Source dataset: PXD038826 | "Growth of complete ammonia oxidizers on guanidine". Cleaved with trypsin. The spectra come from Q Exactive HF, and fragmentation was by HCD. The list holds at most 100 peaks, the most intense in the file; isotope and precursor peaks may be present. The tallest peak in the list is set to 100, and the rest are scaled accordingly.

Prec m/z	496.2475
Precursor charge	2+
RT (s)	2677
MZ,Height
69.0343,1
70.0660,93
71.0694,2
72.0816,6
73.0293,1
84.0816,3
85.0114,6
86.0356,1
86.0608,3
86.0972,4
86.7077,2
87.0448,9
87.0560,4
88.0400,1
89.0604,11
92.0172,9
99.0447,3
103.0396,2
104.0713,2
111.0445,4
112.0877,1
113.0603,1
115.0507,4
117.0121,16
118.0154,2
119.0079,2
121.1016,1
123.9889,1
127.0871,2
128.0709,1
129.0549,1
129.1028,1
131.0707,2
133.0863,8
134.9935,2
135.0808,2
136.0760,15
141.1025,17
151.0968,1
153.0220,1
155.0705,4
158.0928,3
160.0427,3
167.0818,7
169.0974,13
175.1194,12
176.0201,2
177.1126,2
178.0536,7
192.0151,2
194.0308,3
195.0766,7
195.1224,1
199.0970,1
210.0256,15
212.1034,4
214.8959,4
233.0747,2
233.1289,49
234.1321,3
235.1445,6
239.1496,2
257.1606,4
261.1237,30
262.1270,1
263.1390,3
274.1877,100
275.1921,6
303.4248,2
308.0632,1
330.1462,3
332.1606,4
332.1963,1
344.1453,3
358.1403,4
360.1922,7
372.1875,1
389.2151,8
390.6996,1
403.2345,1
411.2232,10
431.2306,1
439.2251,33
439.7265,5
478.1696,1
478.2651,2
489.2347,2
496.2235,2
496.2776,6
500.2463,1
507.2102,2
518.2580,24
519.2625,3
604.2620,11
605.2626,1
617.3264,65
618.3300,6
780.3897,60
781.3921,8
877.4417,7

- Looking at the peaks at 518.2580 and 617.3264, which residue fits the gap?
  Taking the difference yields 99.0684, in agreement with valine (V), residue mass 99.0684.

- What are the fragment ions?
  175.1194 y1, 274.1877 y2, 389.2151 y3, 518.2580 y4, 617.3264 y5, 780.3897 y6, 390.6996 y6(2+), 877.4417 y7, 439.2251 y7(2+), 115.0507 b1, 212.1034 b2, 158.0928 y1-17, 257.1606 y2-17, 372.1875 y3-17, 500.2463 y4-18, 87.0560 a1, 233.1289 int(PY-28), 235.1445 int(YV-28), 261.1237 int(PY), 263.1390 int(YV), 344.1453 int(VED), 360.1922 int(PYV), 489.2347 int(PYVE), 507.2102 int(YVED), 604.2620 int(PYVED), 70.0660 immonium P, 72.0816 immonium V, 88.0400 immonium D, 112.0877 immonium R-17, 136.0760 immonium Y, 71.0694 immonium P iso1, 234.1321 int(PY-28) iso1, 262.1270 int(PY) iso1, 275.1921 y2 iso1, 439.7265 y7(2+) iso1, 519.2625 y4 iso1, 605.2626 int(PYVED) iso1, 618.3300 y5 iso1, 781.3921 y6 iso1

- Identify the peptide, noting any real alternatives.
  (+43.01)-APYVEDVR
Assignment confidence: 90%
Alternatives: none

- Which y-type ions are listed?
  y1, y2, y3, y4, y5, y6 and y7.

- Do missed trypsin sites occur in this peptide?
  Zero.

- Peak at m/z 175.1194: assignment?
  What appears at m/z 175.1194 is y1, namely the last residue (R), charge 1+.